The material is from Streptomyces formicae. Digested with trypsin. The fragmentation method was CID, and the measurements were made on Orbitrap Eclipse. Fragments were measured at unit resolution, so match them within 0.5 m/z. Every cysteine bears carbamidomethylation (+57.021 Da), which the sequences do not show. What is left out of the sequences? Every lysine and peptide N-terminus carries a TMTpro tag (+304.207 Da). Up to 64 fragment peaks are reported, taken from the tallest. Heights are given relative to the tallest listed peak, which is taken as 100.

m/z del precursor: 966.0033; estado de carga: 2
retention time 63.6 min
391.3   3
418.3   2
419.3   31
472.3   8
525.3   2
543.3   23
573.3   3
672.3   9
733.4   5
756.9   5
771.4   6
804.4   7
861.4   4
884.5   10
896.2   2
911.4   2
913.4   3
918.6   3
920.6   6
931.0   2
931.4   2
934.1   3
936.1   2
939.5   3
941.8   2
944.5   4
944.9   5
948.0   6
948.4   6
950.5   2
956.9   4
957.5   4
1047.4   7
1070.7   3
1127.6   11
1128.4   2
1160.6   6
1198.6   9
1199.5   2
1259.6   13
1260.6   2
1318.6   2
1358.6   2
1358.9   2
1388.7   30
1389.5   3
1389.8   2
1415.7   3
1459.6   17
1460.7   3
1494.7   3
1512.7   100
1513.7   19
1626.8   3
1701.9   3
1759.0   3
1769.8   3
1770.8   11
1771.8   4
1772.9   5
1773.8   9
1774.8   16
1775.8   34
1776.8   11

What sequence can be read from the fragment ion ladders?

Charge 2+ and m/z 966.0033 put the neutral mass of the precursor at 1929.992 Da.

y series read C-terminus first; origin at water plus a proton (19.018):
y 472.3: +453.3 = residues left unassigned
y 543.3: +71.0 = A
y 672.3: +129.0 = E
y 771.4: +99.1 = V
y 884.5: +113.1 = L/I
y 1070.7: +186.2 = possibly W, or A + D, or E + G, or S + V (order not shown)
y 1127.6: +56.9 = G
y 1198.6: +71.0 = A
y 1358.6: +160.0 = C(+57.02)
y 1415.7: +57.1 = G
y 1512.7: +97.0 = P
From: last y ion; to: whole peptide (MH+); difference: 418.3 = N with the terminal +304.21

We read the b series from the N-terminus, starting from a proton (1.007):
b1 419.3: +418.3 = N with the terminal +304.21
b3 573.3: +154.0 = possibly G + P (order not shown)
b4 733.4: +160.1 = C(+57.02)
b5 804.4: +71.0 = A
b6 861.4: +57.0 = G
b 1047.4: +186.0 = possibly W, or A + D, or E + G, or S + V (order not shown)
b 1160.6: +113.2 = L/I
b 1259.6: +99.0 = V
b 1388.7: +129.1 = E
b 1459.6: +70.9 = A
The last b ion falls 453.4 short of MH+ minus water, which corresponds to residues left unassigned

The steps fix NPGCAG[gap 186.0]LVEA[gap 453.3], where a mass stands for residues that they leave open. Any L could be I.

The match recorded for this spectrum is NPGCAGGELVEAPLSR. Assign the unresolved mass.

GE weighs 186.064, for the gap of 186.0.
PLSR weighs 453.270, for the gap of 453.3.
Total: 1929.990 Da calculated, 1929.992 Da from the precursor.

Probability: 99%
Marked peaks:
- 1512.7: y15
- 419.3: b1
- 1388.7: b11
- 543.3: y5
- 1513.7: y15 isotope
- 1459.6: b12
- 1259.6: b10
- 1127.6: y11
- 884.5: y8
- 672.3: y6
- 1198.6: y12
- 472.3: y4
- 1047.4: b8
- 804.4: b5
- 1160.6: b9
- 771.4: y7
- 756.9: y15^2+
- 733.4: b4
- 861.4: b6
- 956.9: p-18^2+
- 573.3: b3
- 1415.7: y14
- 1070.7: y10
- 391.3: a1
- 1460.7: b12 isotope
- 1389.5: b11 isotope
- 1494.7: y15-18
- 1358.6: y13
- 1128.4: y11 isotope
- 525.3: y5-18
- 1260.6: b10 isotope
- 1199.5: y12 isotope